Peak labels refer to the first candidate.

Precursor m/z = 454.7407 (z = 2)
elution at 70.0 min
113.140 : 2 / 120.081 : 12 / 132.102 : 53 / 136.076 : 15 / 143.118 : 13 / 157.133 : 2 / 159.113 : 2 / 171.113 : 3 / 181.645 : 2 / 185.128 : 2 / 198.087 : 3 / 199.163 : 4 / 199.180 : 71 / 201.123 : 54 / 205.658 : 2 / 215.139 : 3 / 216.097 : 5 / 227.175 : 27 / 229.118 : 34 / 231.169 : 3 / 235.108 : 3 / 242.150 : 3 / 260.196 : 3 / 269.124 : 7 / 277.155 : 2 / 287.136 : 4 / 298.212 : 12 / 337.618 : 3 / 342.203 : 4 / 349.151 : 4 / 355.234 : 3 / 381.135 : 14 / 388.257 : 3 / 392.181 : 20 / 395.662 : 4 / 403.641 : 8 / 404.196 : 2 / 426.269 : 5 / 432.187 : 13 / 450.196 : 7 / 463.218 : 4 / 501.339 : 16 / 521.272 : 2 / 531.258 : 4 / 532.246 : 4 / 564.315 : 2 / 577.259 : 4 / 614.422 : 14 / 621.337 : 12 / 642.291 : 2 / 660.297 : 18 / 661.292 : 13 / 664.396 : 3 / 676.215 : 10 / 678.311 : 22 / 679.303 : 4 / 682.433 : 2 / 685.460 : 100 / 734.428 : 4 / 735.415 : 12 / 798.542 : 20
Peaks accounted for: 201.123: a2; 132.102: y1; 229.118: b2; 678.311: b6; 392.181: b3; 660.297: b6-H2O; 136.076: imm(Y); 450.196: int(YANT); 269.124: int(ANT-H2O); 463.218: b4; 287.136: int(ANT); 349.151: int(YAN); 577.259: b5; 231.169: y2
Assignment: DLYANTVL [0.98]
Modifications: none; Molecular formula: C41H65N9O14; Theoretical neutral mass: 907.4651 Da; Mass error: +1.9 ppm; Intensity explained: 35%; Cleavages seen: 6 of 7; Measured neutral mass: 907.467 Da; Termini: one end was not made by the enzyme

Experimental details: This sample is of Homo sapiens origin. Sample details: material: tracheal aspirate; clinical group: intubated premature infant with lung injury. Proteolytic enzyme: trypsin. Acquired on Q Exactive with HCD.